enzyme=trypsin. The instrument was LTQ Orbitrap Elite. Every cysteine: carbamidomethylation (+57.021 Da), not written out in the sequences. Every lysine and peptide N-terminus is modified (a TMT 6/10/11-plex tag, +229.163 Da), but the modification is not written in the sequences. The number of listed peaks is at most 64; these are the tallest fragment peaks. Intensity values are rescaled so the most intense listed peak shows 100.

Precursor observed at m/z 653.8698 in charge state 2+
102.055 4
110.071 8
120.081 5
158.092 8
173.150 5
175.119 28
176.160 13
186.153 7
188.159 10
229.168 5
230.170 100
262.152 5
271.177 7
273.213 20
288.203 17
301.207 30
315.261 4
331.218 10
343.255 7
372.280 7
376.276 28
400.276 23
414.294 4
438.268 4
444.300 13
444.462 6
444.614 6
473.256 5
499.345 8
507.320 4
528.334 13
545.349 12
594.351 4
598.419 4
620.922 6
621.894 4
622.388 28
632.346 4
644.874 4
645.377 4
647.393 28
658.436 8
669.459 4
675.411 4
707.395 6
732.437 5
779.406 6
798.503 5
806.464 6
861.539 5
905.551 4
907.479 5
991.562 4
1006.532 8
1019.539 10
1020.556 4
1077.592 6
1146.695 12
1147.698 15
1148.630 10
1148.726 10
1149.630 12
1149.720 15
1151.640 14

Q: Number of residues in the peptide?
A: Residue count: 10.

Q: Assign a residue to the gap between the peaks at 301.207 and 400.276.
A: The gap is 99.069, which matches valine (V), residue mass 99.068.

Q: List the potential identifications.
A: AVQFGTGELR - 0.99

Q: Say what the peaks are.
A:
175.119 y1 +R
288.203 y2 +L
779.406 y7
1006.532 y9 +VQ
301.207 b1 +A
400.276 b2 +V
528.334 b3 +Q
675.411 b4 +F
1019.539 b8
158.092 y1-NH3
271.177 y2-NH3
273.213 a1
372.280 a2
102.055 E immonium
120.081 F immonium
230.170 intact tag

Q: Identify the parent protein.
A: KIF-binding protein (Kifbp, Q4G074), residues 358 to 367.

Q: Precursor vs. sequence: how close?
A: The calculated m/z comes out at 653.8695, for an error of +0.5 ppm.